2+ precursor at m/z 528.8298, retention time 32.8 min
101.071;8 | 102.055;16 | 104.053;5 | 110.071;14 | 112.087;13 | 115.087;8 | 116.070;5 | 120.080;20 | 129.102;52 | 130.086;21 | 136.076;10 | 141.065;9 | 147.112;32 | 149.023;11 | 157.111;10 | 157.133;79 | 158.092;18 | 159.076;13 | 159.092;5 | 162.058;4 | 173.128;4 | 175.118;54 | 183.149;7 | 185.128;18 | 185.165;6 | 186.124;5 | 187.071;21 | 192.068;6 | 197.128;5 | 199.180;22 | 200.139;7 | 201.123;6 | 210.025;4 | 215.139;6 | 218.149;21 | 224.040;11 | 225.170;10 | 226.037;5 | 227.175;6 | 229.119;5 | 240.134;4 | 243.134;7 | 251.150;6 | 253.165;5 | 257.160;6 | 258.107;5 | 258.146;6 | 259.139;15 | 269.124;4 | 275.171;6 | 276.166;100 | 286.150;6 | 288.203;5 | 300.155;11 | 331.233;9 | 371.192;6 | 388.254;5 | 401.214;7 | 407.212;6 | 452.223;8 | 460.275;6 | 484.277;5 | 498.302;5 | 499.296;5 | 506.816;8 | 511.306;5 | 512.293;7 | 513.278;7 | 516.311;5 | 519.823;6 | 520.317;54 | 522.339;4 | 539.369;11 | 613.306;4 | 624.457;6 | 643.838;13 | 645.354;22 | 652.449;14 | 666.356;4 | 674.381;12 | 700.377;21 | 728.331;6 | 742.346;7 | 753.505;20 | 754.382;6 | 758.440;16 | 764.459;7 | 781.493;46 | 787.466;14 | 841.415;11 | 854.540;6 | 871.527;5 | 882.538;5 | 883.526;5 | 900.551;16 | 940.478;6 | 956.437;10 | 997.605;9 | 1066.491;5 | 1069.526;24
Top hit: RLLGVLETR
Conf.: secure
Molecular formula: C46H85N15O13
Intensity explained: 34%
Backbone bonds with an ion: 7 of 8
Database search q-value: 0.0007
Order not fixed by the main ion series: G4-V5
Explained peaks: 102.06 (imm E), 112.09 (imm R-NH3), 158.09 (y1-NH3), 175.12 (y1), 253.17 (b2-NH3), 259.14 (y2-NH3), 276.17 (y2), 519.82 (precursor-H2O++), 520.32 (precursor-NH3++), 522.34 (b5-NH3), 539.37 (b5), 624.46 (a6), 652.45 (b6), 674.38 (y6), 764.46 (b7-NH3), 781.49 (b7), 787.47 (y7), 854.54 (a8), 882.54 (b8), 883.53 (y8-NH3), 900.55 (y8)

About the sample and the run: The digest was prepared with trypsin. Instrument = Q Exactive HF.